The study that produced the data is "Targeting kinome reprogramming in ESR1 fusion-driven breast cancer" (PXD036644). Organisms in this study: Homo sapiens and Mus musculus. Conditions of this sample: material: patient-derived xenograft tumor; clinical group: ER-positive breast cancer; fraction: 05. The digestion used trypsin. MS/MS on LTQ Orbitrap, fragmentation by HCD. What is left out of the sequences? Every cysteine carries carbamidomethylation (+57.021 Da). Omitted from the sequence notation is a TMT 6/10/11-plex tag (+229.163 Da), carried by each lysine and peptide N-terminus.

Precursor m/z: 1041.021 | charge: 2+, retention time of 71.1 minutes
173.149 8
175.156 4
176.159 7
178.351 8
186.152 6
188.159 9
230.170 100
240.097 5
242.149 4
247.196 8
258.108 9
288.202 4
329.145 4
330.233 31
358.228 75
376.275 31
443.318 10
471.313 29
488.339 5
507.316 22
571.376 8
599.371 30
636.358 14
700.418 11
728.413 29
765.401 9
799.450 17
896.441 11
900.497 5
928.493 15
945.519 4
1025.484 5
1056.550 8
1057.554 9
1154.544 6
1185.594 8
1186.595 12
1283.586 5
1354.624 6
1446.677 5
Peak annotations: {"376.28": "y1 +K", "507.32": "y2 +M", "636.36": "y3 +E", "765.40": "y4 +E", "896.44": "y5 +M", "1025.48": "y6 +E", "358.23": "b1 +Q", "471.31": "b2 +L", "599.37": "b3 +Q", "728.41": "b4 +E", "799.45": "b5 +A", "928.49": "b6 +E", "1056.55": "b7 +Q", "1185.59": "b8 +E", "330.23": "a1", "443.32": "a2", "571.38": "a3", "700.42": "a4", "900.50": "a6", "240.10": "int(QE-18)", "242.15": "int(LQ)", "258.11": "int(QE)", "329.15": "int(QEA)", "230.17": "intact tag", "1057.55": "b7+i"}
Top candidate: QLQEAEQEMEEMK
Confidence: 99%
Alternative assignments: -
Modifications: only the fixed ones
Molecular formula: C81[13C]8H147N19[15N]2O31S2
Theoretical neutral mass: 2080.0222 Da
Share of listed intensity explained: 84%
Bonds covered: 12 of 12
Source protein: Golgin subfamily B member 1 (GOLGB1, Q14789)
Residues: 1663-1675
Observed mass: 2080.027 Da
Order taken from the database: none